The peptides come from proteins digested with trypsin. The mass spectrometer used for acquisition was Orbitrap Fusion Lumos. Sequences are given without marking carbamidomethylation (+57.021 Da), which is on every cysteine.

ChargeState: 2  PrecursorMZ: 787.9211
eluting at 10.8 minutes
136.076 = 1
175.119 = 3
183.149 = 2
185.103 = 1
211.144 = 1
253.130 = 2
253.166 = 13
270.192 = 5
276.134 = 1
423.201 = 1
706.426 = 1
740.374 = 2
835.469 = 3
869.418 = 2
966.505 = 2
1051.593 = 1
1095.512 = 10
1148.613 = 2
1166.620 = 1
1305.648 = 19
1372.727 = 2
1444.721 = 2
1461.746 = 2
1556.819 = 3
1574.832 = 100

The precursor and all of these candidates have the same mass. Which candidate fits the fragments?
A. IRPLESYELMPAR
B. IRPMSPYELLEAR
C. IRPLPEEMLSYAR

C, i.e. IRPLPEEMLSYAR. How many b and y ions does each candidate match? 5 for A, 4 for B and 11 for C.

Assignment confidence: 99%
Peak annotations: y1 = 175.119, y6 = 740.374, y7 = 869.418, y9 = 1095.512, y11 = 1305.648, y12 = 1461.746, b2 = 270.192, b6 = 706.426, b7 = 835.469, b8 = 966.505, b10 = 1166.620, y12-NH3 = 1444.721, b2-NH3 = 253.166, b10-H2O = 1148.613, p = 1574.832, immonium Y = 136.076